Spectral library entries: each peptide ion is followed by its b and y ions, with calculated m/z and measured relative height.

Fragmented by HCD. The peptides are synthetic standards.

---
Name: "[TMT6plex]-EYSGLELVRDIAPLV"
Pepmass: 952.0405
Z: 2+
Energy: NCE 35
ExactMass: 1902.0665
moz: [696.372, 788.433, 359.213, 328.223, 908.456, 1021.540, 893.501, 836.959, 522.276, 752.914, 1381.805, 666.330, 1544.868, 779.414, 995.625, 1294.773, 399.260, 1575.858, 231.170, 638.859]
rel: [10000, 7900, 7700, 7300, 6401, 4099, 3401, 3301, 3201, 3101, 2500, 2100, 2100, 2000, 1899, 1700, 1300, 1300, 1200, 1200]
label: ["b10++", "b12++", "b1", "y3", "b6", "b7", "b14++", "b13++", "b2", "b11++", "y13", "b4", "y14", "b5", "y9", "y12", "y4", "b12", "y2", "b9++"]

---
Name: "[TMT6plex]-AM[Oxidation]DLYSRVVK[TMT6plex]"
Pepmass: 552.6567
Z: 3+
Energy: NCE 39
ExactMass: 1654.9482
moz: [547.350, 376.276, 475.344, 574.413, 563.270, 301.207, 604.864, 365.760, 676.354, 409.276, 490.808, 541.779, 1280.687, 448.243, 839.417, 678.381]
rel: [10000, 3799, 3301, 2700, 1700, 1100, 1000, 600, 600, 400, 300, 300, 300, 200, 200, 100]
label: ["y7++", "y1", "y2", "y3", "b3", "b1", "y8++", "y4++", "b4", "y5++", "y6++", "b7++", "b9", "b2", "b5", "y9++"]

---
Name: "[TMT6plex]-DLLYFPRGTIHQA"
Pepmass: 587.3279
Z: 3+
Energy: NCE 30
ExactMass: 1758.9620
moz: [771.935, 703.406, 218.114, 646.864, 571.365, 734.429, 345.197, 355.172, 458.281, 567.829, 879.480, 881.497, 1405.804]
rel: [10000, 5601, 2000, 800, 600, 600, 500, 500, 300, 200, 200, 200, 100]
label: ["b11++", "b10++", "y2", "b9++", "b3", "b4", "b1", "y3", "b2", "b7++", "y8", "b5", "b10"]

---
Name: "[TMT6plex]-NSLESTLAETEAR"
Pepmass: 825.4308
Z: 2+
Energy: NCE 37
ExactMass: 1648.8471
moz: [175.119, 246.156, 673.372, 1106.532, 861.452, 344.213, 431.245, 476.246, 977.490, 1475.743, 974.536, 760.404, 1045.573, 1306.649, 789.410, 676.326, 1174.615, 1219.616, 1275.663, 890.458, 605.289]
rel: [10000, 5801, 3000, 3000, 2900, 2800, 2800, 2400, 2000, 1899, 1500, 1400, 1400, 1200, 1000, 800, 800, 700, 700, 600, 400]
label: ["y1", "y2", "b4", "y10", "b6", "b1", "b2", "y4", "y9", "b12", "b7", "b5", "b8", "y12", "y7", "y6", "b9", "y11", "b10", "y8", "y5"]

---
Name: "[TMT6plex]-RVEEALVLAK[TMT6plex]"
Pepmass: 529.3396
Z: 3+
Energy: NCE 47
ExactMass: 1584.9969
moz: [447.313, 372.216, 376.276, 743.425, 560.397, 407.735, 814.462, 464.277, 927.546, 307.695, 659.465, 614.382, 193.639, 386.271, 513.811, 1026.615, 570.353, 485.340]
rel: [10000, 8701, 6299, 5898, 5801, 5601, 5000, 3101, 3000, 2800, 1700, 1500, 1000, 900, 700, 700, 300, 200]
label: ["y2", "b4++", "y1", "b4", "y3", "b5++", "b5", "b6++", "b6", "b3++", "y4", "b3", "b1++", "b1", "b7++", "b7", "b8++", "b2"]

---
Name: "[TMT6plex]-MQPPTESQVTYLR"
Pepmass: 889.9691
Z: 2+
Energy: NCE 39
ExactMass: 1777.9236
moz: [489.269, 361.211, 1290.669, 175.119, 866.473, 1193.616, 645.838, 1418.727, 913.465, 995.516, 1096.563, 288.203, 451.266, 552.314, 1000.497, 586.322, 651.382, 784.422, 1128.556, 597.312, 779.441]
rel: [10000, 9653, 5698, 3257, 2094, 1860, 930, 814, 698, 698, 698, 581, 581, 581, 581, 465, 465, 465, 465, 349, 349]
label: ["b2", "b1", "y11", "y1", "y7", "y10", "y11++", "y12", "b6", "y8", "y9", "y2", "y3", "y4", "b7", "b3", "y5", "b5", "b8", "y10++", "y6"]

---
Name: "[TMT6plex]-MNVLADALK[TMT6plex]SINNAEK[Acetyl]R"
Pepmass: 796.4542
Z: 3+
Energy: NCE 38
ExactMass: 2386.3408
moz: [758.443, 757.946, 345.224, 873.470, 175.119, 475.254, 574.322, 707.928, 751.444, 973.506, 361.211, 687.406, 773.390, 922.029, 957.548, 1022.069, 659.347, 850.978, 1014.076, 1107.122, 545.304, 665.886, 807.986, 815.460, 944.507]
rel: [10000, 7100, 5400, 4900, 4199, 2800, 2600, 2200, 2100, 2100, 1899, 1899, 1500, 1200, 1200, 1200, 1100, 1100, 1100, 1000, 800, 800, 800, 800, 700]
label: ["b5", "y11++", "y2", "b6", "y1", "b2", "b3", "b9++", "b10++", "y8", "b1", "b4", "y6", "b13++", "b14++", "b15++", "y5", "y13++", "y16++", "b16++", "y4", "y9++", "b11++", "y12++", "b7"]

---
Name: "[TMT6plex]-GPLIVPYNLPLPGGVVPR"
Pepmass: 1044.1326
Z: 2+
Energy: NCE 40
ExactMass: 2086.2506
moz: [497.328, 610.413, 287.192, 709.481, 1378.784, 272.172, 891.541, 384.244, 175.119, 371.240, 1004.625, 1083.640, 1477.853, 527.330, 584.352, 969.597, 1118.668, 1196.724, 1281.731, 794.488, 1590.937]
rel: [10000, 9102, 3999, 3701, 2100, 2000, 1700, 1200, 800, 600, 500, 400, 400, 300, 200, 200, 200, 200, 200, 100, 100]
label: ["b3", "b4", "b1", "b5", "y13", "y2", "y9", "b2", "y1", "y3", "y10", "b8", "y14", "y5", "y6", "b7", "y11", "b9", "y12", "y8", "y15"]

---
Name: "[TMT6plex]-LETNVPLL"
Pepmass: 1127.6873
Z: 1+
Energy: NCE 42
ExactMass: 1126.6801
moz: [472.297, 687.387, 573.345, 343.254, 786.456, 342.239, 245.186, 883.509]
rel: [10000, 9502, 6802, 6001, 700, 500, 400, 200]
label: ["b2", "b4", "b3", "b1", "b5", "y3", "y2", "b6"]

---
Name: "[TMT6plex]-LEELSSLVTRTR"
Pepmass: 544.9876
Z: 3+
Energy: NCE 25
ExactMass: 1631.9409
moz: [516.812, 601.339, 729.922, 175.119, 533.315, 888.488, 581.333, 714.424, 645.854, 679.398, 801.456, 472.297, 1001.572, 460.270, 316.696, 343.254, 373.238, 416.754, 276.167, 267.161]
rel: [10000, 8398, 5000, 3701, 3201, 3201, 2800, 2500, 1700, 1700, 1700, 1600, 1600, 1200, 1000, 1000, 1000, 1000, 800, 600]
label: ["y9++", "b3", "b11++", "y1", "y4", "b6", "y10++", "b4", "y11++", "b10++", "b5", "b2", "b7", "y8++", "y5++", "b1", "y6++", "y7++", "y2", "y4++"]

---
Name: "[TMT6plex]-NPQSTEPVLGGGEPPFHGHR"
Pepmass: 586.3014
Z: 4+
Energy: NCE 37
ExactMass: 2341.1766
moz: [424.220, 847.432, 886.447, 344.213, 750.379, 175.119, 574.273, 569.324, 630.815, 369.199, 656.357, 375.693, 887.437, 1147.539, 757.404, 506.258, 1260.623, 1082.568, 653.327, 728.876, 545.763, 680.349, 723.362, 517.252, 1090.518, 312.178, 327.167, 441.266, 486.253, 983.500, 1033.496, 253.633]
rel: [10000, 7300, 6299, 3999, 3101, 2800, 2800, 2700, 2400, 2000, 1899, 1801, 1801, 1801, 1600, 1400, 1100, 1000, 800, 800, 700, 600, 500, 400, 400, 300, 300, 300, 300, 300, 300, 200]
label: ["y7++", "y7", "b6", "b1", "y6", "y1", "y11++", "b3", "y12++", "y3", "b4", "y6++", "y17++", "y11", "b5", "y4", "y12", "b8", "y5", "y14++", "y10++", "y13++", "b19+++", "y9++", "y10", "y2", "y5++", "b2", "y14+++", "b7", "y9", "y4++"]